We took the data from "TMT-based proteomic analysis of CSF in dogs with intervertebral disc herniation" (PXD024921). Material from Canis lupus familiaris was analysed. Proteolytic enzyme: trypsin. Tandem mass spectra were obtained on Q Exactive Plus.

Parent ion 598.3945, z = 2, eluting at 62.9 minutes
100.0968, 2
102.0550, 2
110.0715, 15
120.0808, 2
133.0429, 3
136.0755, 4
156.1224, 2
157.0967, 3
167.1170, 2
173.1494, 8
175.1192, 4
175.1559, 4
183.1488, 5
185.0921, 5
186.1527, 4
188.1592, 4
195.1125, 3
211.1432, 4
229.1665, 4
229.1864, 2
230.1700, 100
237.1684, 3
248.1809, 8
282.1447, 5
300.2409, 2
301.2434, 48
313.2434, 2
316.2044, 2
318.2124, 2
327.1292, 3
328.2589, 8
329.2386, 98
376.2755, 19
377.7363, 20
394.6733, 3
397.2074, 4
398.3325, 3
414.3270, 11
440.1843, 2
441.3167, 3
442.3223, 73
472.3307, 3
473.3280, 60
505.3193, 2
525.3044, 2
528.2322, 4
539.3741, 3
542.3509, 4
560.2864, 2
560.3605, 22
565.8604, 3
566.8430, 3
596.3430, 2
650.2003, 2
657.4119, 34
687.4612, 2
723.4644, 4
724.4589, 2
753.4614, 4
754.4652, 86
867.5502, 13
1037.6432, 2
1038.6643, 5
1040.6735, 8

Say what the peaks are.
int. PS-CO (157.10), int. PP-CO (167.12), int. LP-CO (183.15), int. PS (185.09), int. PP (195.11), int. LP (211.14), intact tag (230.17), int. PPS (282.14), a1 (301.24), b1 (329.24), y1 (376.28), y5++ (377.74), a2 (414.33), b2 (442.32), y2 (473.33), b3 (539.37), y3-H2O (542.35), y3 (560.36), y4 (657.41), b5 (723.46), y5 (754.47), y6 (867.55)

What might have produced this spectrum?
(+229.16)-VLPPSPK(+229.16) (99%)

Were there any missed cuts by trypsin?
There are none.

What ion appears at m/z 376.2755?
m/z 376.2755 is identified as y1, representing the last residue (K), charge 1+.

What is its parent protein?
Ig-like domain-containing protein (A0A8C0M3A1), residues 433 to 439 (not unique: other genes encoding it, 10).